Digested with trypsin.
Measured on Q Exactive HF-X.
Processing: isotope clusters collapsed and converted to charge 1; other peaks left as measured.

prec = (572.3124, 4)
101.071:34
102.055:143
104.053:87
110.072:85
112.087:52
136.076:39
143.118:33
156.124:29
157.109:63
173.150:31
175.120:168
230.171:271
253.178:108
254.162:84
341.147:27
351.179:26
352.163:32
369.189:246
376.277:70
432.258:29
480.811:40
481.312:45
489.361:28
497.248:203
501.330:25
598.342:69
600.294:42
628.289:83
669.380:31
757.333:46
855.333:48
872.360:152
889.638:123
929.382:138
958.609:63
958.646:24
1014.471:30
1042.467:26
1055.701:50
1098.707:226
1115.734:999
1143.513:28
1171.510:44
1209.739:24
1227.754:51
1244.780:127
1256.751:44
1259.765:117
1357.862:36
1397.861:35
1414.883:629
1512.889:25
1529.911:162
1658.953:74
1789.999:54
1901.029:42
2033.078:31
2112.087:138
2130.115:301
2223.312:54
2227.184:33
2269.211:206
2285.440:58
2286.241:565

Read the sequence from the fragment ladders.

The precursor has m/z 572.3124 and charge 4+, which gives a neutral mass of 2285.220 Da.

y series read C-terminus first; origin at water plus a proton (19.018):
y1 175.120: +156.102 = R
y3 889.638: +714.518 = possibly K(+229.16) + K(+229.16)
y5 1115.734: +226.096 = a gap that could be E + P
y6 1244.780: +129.046 = E
y7 1357.862: +113.082 = L/I
y8 1414.883: +57.021 = G
y9 1529.911: +115.028 = D
y10 1658.953: +129.042 = E
y11 1789.999: +131.046 = M
y13 2033.078: +243.079 = a gap that could be D + Q, or E + N
Whole peptide (MH+) minus the last y ion: 253.15 = a gap that could be P + R

Starting from a proton (1.007), the b series reads from the N-terminus:
b2 254.162: +253.155 = a gap that could be P + R
b3 369.189: +115.027 = D
b4 497.248: +128.059 = Q
b5 628.289: +131.041 = M
b6 757.333: +129.044 = E
b7 872.360: +115.027 = D
b8 929.382: +57.022 = G
b9 1042.467: +113.085 = L/I
b10 1171.510: +129.043 = E

These singly charged ions give only part of the sequence: {253.155}DQMEDGLE{226.096}{714.518}R. Read L as L or I.

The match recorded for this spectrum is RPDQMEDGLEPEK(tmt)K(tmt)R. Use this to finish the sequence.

Gap 253.155 -> RP (253.154)
Gap 226.096 -> PE (226.095)
Gap 714.518 -> K(tmt)K(tmt) (714.516)
The whole peptide comes to 2285.220 Da, against 2285.220 measured.

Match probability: 0.99
What each peak is: {"1115.73": "y5", "1414.88": "y8", "2286.24": "prec", "230.17": "whole tag", "369.19": "b3", "1098.71": "y5-NH3", "497.25": "b4", "175.12": "y1", "1529.91": "y9", "872.36": "b7", "102.06": "immonium E", "929.38": "b8", "1244.78": "y6", "889.64": "y3", "104.05": "immonium M", "254.16": "b2", "628.29": "b5", "1658.95": "y10", "157.11": "y1-H2O", "1790.00": "y11", "112.09": "immonium R-NH3", "1227.75": "y6-NH3", "855.33": "b7-NH3", "757.33": "b6", "1171.51": "b10", "600.29": "a5", "1901.03": "y12-NH3", "1357.86": "y7", "1397.86": "y8-NH3", "101.07": "immonium Q", "352.16": "b3-NH3", "2033.08": "y13", "1014.47": "a9", "1143.51": "a10", "341.15": "internal PDQ", "1042.47": "b9", "351.18": "b3-H2O", "501.33": "y4-NH3++", "1512.89": "y9-NH3"}